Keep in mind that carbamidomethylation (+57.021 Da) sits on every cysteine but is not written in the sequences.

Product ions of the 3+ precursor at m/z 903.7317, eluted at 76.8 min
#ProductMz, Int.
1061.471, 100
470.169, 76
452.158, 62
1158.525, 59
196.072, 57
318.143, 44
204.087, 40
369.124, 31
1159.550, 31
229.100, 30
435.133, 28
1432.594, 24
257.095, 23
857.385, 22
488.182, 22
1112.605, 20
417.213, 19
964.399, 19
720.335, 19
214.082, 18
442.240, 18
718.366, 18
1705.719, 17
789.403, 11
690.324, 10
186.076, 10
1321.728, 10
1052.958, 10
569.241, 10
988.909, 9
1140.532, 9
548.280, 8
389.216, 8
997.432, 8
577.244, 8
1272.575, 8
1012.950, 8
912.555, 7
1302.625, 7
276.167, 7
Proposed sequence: CLNTVPGYVCLCNPGFHYDASHK
Conf.: 90%
Calculated mass: 2708.1934 Da; Error: -7.4 ppm; Bonds covered: 9 of 22; Protein: Latent-transforming growth factor beta-binding protein 2 (LTBP2, Q14767); Position in protein: 1502-1524; Measured neutral mass: 2708.173 Da; Residues whose order the peaks leave open: C1-P6, G7-L11, Y18-D19, A20-K23
Fragment annotation: 442.240 y4; 720.335 y6 +YD; 857.385 y7 +H; 1061.471 y9 +GF; 1158.525 y10 +P; 1272.575 y11 +N; 1432.594 y12 +C; 1012.950 y17(2+); 1705.719 b15; 1140.532 y10-18; 1052.958 y18-17(2+); 318.143 int. PGY; 417.213 int. VPGY; 577.244 int. PGYVC; 690.324 int. PGYVCL

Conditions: This sample is of Homo sapiens origin. Digested with trypsin. The fragmentation method was HCD, and the measurements were made on Q Exactive HF.